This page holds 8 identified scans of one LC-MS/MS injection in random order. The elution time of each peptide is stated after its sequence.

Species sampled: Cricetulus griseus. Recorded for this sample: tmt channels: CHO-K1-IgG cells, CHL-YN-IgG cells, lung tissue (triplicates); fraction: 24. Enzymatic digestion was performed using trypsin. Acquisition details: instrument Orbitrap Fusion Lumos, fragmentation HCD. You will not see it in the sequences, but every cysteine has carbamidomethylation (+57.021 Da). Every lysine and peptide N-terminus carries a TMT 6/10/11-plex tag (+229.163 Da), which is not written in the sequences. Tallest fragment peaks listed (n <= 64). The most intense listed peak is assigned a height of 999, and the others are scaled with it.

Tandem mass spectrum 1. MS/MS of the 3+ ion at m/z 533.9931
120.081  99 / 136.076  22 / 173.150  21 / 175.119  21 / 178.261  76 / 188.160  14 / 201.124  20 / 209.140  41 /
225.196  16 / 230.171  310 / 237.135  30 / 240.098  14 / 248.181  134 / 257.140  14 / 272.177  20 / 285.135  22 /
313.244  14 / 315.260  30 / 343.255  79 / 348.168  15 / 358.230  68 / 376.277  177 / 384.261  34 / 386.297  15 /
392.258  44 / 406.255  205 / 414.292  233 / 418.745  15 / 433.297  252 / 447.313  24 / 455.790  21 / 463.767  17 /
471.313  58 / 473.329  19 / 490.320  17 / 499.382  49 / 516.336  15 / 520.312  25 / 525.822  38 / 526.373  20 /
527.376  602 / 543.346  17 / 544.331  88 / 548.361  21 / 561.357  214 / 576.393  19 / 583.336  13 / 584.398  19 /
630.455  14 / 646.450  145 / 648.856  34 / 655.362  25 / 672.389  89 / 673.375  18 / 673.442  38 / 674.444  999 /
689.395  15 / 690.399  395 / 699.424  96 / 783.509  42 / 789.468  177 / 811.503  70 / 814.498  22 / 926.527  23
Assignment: LALFHVEQGK - 0.99
Interpreted peaks:
imm F	120.08
HV-CO internal	209.14
tag ion	230.17
HV internal	237.14
FH-CO internal	257.14
FH internal	285.14
a1	315.26
b1	343.26
y1	376.28
a2	386.30
b5²⁺	406.26
b2	414.29
y2	433.30
b6²⁺	455.79
y6²⁺	463.77
a3	499.38
b7²⁺	520.31
b3	527.38
y3-H2O	543.35
y3-NH3	544.33
y3	561.36
a4	646.45
y4-H2O	672.39
y4-NH3	673.38
b4	674.44
y4	690.40
a5	783.51
y5	789.47
b5	811.50
y6	926.53
Elution time: 58.8 minutes

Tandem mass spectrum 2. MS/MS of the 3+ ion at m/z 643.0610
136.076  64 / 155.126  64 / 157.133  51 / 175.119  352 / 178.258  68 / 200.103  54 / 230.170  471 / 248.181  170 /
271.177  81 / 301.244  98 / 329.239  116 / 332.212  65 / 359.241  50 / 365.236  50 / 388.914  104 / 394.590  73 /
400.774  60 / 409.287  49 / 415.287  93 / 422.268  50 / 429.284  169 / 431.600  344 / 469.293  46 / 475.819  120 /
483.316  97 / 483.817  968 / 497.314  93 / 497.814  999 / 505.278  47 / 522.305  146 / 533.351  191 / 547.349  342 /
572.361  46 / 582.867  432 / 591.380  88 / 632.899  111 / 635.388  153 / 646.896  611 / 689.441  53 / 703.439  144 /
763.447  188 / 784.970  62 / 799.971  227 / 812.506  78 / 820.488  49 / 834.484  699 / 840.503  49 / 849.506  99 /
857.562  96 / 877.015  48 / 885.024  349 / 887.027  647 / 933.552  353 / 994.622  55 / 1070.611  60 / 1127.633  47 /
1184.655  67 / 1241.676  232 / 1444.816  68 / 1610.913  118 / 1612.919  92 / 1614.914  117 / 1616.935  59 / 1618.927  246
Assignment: VKGGGHVAQIYAIR - 0.99
Interpreted peaks:
imm Y	136.08
y1	175.12
AQ internal	200.10
tag ion	230.17
y2-NH3	271.18
a1	301.24
b1	329.24
y3	359.24
b4²⁺	400.77
KG internal	415.29
b5²⁺	429.28
b6²⁺	497.81
y4-NH3	505.28
y4	522.31
b7²⁺	547.35
b8²⁺	582.87
y5	635.39
b9²⁺	646.90
b10²⁺	703.44
y6	763.45
b11²⁺	784.97
y13²⁺	799.97
b12²⁺	820.49
y7	834.48
b5	857.56
y8	933.55
b6	994.62
y9	1070.61
y10	1127.63
y11	1184.66
y12	1241.68
Elution time: 42.4 minutes

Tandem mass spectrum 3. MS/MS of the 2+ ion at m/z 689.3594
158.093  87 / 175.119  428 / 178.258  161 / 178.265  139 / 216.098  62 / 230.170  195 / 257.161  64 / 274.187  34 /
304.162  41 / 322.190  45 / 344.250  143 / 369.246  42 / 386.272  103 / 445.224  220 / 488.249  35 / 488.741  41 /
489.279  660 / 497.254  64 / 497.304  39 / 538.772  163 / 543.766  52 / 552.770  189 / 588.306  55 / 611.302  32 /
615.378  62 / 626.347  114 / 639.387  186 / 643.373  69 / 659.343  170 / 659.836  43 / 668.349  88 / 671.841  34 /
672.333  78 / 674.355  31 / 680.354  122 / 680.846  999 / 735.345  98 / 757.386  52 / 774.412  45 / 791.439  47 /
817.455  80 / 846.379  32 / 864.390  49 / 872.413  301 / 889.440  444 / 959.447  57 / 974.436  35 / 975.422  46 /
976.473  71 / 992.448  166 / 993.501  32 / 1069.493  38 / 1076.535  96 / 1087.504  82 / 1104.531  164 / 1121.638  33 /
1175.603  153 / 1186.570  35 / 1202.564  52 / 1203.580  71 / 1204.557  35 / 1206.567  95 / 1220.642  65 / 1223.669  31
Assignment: RQEMDSQVR - 0.99
Interpreted peaks:
y1-NH3	158.09
y1	175.12
SQ internal	216.10
tag ion	230.17
y2-NH3	257.16
y2	274.19
b1	386.27
b5²⁺	445.22
b6²⁺	488.74
y4	489.28
b2-NH3	497.30
b7-H2O²⁺	543.77
b7²⁺	552.77
a3	615.38
b3-NH3	626.35
b3	643.37
p-H2O²⁺	680.35
p-NH3²⁺	680.85
y6	735.35
b4-NH3	757.39
b4	774.41
y7-H2O	846.38
y7	864.39
b5-NH3	872.41
b5	889.44
b6-NH3	959.45
y8-H2O	974.44
y8-NH3	975.42
b6	976.47
y8	992.45
a7	1076.54
b7-NH3	1087.50
b7	1104.53
b8-NH3	1186.57
Elution time: 20.0 minutes

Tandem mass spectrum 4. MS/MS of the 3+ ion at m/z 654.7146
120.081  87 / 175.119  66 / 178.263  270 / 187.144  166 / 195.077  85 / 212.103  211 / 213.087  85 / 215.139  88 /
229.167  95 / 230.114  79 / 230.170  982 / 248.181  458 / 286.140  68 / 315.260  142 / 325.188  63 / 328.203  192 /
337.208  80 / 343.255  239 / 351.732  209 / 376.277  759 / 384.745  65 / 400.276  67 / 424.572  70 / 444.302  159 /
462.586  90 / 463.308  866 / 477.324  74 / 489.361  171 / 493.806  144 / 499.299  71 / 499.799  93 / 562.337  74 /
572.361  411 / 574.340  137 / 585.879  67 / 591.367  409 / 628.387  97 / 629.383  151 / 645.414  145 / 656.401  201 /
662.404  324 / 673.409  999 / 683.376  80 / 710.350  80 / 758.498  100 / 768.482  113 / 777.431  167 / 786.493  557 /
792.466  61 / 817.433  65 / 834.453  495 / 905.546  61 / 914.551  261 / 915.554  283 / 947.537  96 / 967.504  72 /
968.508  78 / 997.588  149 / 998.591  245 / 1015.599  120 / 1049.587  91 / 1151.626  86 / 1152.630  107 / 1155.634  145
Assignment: LTQTLQTLGDAQSK - 0.99
Interpreted peaks:
TL-CO internal	187.14
TQ-H2O internal	212.10
TL internal	215.14
TQ internal	230.11
tag ion	230.17
LGD internal	286.14
a1	315.26
b1	343.26
y1	376.28
b2	444.30
y2	463.31
b3	572.36
y3-NH3	574.34
y3	591.37
a4	645.41
y4	662.40
b4	673.41
a5	758.50
b5-H2O	768.48
y5	777.43
b5	786.49
y6-NH3	817.43
y6	834.45
b6	914.55
b6 isotope	915.55
y7	947.54
b7-H2O	997.59
b7	1015.60
Elution time: 61.3 minutes

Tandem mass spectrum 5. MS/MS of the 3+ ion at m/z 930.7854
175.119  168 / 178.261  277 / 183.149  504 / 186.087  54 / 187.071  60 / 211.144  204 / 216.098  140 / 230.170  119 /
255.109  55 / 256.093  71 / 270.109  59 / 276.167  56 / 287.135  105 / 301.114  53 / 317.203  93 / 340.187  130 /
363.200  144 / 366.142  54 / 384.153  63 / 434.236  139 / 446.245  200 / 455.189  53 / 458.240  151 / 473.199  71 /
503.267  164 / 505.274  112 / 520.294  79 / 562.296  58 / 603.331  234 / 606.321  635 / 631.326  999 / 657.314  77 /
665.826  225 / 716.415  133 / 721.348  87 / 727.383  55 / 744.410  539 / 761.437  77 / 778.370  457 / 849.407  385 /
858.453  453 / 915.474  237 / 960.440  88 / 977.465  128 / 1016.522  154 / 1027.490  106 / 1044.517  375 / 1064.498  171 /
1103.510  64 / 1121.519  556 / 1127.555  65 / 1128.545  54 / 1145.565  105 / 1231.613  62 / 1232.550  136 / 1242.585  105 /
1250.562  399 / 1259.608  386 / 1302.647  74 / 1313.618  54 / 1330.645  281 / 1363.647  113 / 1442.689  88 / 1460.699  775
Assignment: SEGQLNGETNAPIEGSQAGDTAASTR - 0.99
Interpreted peaks:
y1	175.12
PI-CO internal	183.15
GQ internal	186.09
EG internal	187.07
PI internal	211.14
TN internal	216.10
tag ion	230.17
y2	276.17
TNA internal	287.14
NGE internal	301.11
b1	317.20
PIE internal	340.19
y3	363.20
y4	434.24
b2	446.25
b3	503.27
y5	505.27
a4	603.33
y6	606.32
b4	631.33
a5	716.42
y7	721.35
b5-NH3	727.38
b5	744.41
y8	778.37
y9	849.41
b6	858.45
b7	915.47
y10-NH3	960.44
y10	977.47
a8	1016.52
b8-NH3	1027.49
b8	1044.52
y11	1064.50
y12-H2O	1103.51
y12	1121.52
b9-H2O	1127.56
b9-NH3	1128.55
b9	1145.57
a10	1231.61
y13-H2O	1232.55
b10-NH3	1242.59
y13	1250.56
b10	1259.61
a11	1302.65
b11-NH3	1313.62
b11	1330.65
y14	1363.65
y15-H2O	1442.69
y15	1460.70
Elution time: 38.9 minutes

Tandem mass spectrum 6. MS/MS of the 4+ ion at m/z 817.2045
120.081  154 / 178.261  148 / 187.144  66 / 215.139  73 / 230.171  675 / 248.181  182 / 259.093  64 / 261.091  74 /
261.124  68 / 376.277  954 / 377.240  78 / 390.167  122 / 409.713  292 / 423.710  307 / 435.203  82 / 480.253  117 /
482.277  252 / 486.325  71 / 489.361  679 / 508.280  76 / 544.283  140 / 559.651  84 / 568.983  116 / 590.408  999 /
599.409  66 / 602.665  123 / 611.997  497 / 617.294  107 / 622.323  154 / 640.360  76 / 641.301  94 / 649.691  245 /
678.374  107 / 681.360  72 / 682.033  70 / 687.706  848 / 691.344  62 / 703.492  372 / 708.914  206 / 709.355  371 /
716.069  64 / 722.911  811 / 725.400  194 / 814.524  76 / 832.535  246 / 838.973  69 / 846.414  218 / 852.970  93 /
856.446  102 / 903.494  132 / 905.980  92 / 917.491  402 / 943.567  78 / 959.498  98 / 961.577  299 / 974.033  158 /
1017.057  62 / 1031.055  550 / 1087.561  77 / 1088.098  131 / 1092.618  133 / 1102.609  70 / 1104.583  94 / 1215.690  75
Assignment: FMNSHLQKPYEINLMEELTLK - 0.99
Interpreted peaks:
imm F	120.08
LT-CO internal	187.14
LT internal	215.14
tag ion	230.17
EE internal	259.09
ME internal	261.09
PY internal	261.12
y1	376.28
b1	377.24
PYE internal	390.17
b5²⁺	423.71
b6²⁺	480.25
b8³⁺	482.28
QK internal	486.33
y2	489.36
b2	508.28
b7²⁺	544.28
b10³⁺	568.98
y3	590.41
LQK internal	599.41
b11³⁺	612.00
PYEIN internal	617.29
b3	622.32
b12³⁺	649.69
a4	681.36
b13³⁺	687.71
b4-H2O	691.34
y4	703.49
b4	709.36
b8²⁺	722.91
b14³⁺	725.40
y5-H2O	814.52
y5	832.54
b5	846.41
b10²⁺	852.97
b11²⁺	917.49
y6-H2O	943.57
b6	959.50
y6	961.58
b12²⁺	974.03
b13²⁺	1031.06
b7	1087.56
y7	1092.62
Elution time: 71.8 minutes

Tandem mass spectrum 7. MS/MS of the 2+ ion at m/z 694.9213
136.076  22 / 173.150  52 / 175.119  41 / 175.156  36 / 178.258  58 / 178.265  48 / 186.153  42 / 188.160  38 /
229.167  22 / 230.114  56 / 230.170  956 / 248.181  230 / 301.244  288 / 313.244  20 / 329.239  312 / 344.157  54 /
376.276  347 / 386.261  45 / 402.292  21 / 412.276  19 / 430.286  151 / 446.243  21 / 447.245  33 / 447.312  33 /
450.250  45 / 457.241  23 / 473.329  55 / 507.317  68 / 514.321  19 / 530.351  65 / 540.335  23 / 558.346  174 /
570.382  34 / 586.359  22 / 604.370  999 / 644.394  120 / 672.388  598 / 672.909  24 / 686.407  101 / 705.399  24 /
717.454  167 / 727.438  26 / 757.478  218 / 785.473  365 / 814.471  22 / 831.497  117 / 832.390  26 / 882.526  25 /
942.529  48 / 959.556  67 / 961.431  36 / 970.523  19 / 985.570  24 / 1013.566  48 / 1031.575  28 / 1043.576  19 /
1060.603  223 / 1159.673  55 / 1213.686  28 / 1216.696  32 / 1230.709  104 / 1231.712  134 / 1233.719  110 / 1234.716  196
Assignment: VTQNLPMK - 0.99
Interpreted peaks:
TQ internal	230.11
tag ion	230.17
a1	301.24
b1	329.24
TQN internal	344.16
y1	376.28
a2	402.29
b2-H2O	412.28
b2	430.29
TQNL internal	457.24
y2	507.32
a3	530.35
b3-H2O	540.34
b3	558.35
y3-H2O	586.36
y3	604.37
a4	644.39
b4	672.39
p-NH3²⁺	686.41
y4	717.45
a5	757.48
b5	785.47
y5-NH3	814.47
y5	831.50
b6	882.53
y6-NH3	942.53
y6	959.56
a7	985.57
b7	1013.57
y7-NH3	1043.58
y7	1060.60
Elution time: 48.9 minutes

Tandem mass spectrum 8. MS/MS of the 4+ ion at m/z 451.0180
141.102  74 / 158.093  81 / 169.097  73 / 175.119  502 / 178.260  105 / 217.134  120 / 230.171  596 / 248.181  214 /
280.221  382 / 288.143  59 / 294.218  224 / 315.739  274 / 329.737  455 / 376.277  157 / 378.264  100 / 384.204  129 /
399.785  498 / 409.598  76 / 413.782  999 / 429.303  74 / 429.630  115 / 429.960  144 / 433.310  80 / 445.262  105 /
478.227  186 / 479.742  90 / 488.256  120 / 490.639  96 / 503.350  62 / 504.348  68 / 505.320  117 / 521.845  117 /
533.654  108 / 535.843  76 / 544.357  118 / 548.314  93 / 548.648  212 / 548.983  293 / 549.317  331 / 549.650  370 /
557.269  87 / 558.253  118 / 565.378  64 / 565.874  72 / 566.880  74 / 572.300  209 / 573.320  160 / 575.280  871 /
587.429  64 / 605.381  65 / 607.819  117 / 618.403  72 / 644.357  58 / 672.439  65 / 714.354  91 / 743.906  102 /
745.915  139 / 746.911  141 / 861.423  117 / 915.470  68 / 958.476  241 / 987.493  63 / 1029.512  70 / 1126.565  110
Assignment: KAPAPFRPSSER - 0.99
Interpreted peaks:
AP-CO internal	141.10
y1-NH3	158.09
AP internal	169.10
y1	175.12
tag ion	230.17
y5²⁺	288.14
b1²⁺	294.22
b2²⁺	329.74
b3²⁺	378.26
b7³⁺	409.60
b4²⁺	413.78
y4	478.23
y8-NH3²⁺	479.74
y8²⁺	488.26
b6²⁺	535.84
y5-H2O	557.27
y5-NH3	558.25
y10²⁺	572.30
y5	575.28
b1	587.43
b7-NH3²⁺	605.38
y11²⁺	607.82
y6-NH3	714.35
y7-NH3	861.42
y8-NH3	958.48
y9-NH3	1029.51
y10-NH3	1126.57
Elution time: 30.3 minutes